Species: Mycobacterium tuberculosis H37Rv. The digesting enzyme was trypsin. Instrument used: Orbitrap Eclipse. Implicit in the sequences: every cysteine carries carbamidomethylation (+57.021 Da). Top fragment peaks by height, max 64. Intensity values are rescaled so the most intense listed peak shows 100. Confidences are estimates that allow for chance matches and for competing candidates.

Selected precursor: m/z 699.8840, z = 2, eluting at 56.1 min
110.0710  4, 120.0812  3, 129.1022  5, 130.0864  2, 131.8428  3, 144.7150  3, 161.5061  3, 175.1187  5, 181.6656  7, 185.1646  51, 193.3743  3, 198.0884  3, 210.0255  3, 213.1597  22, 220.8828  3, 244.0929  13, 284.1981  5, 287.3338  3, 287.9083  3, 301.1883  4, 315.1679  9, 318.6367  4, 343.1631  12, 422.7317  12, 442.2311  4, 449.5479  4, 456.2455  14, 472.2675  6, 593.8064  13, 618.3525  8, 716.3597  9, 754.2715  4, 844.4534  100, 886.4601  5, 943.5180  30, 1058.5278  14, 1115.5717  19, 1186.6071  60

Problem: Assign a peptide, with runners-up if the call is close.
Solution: IVAGDVPESLRDK 99%

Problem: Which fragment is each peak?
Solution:
- 618.3525: y5+
- 844.4534: y7+ +PE
- 422.7317: y7++
- 943.5180: y8+ +V
- 472.2675: y8++
- 1115.5717: y10+ +GD
- 1186.6071: y11+ +A
- 593.8064: y11++
- 213.1597: b2+ +IV
- 284.1981: b3+ +A
- 456.2455: b5+ +GD
- 129.1022: y1-H2O+
- 130.0864: y1-NH3+
- 185.1646: a2+
- 244.0929: internal AGD
- 343.1631: internal VAGD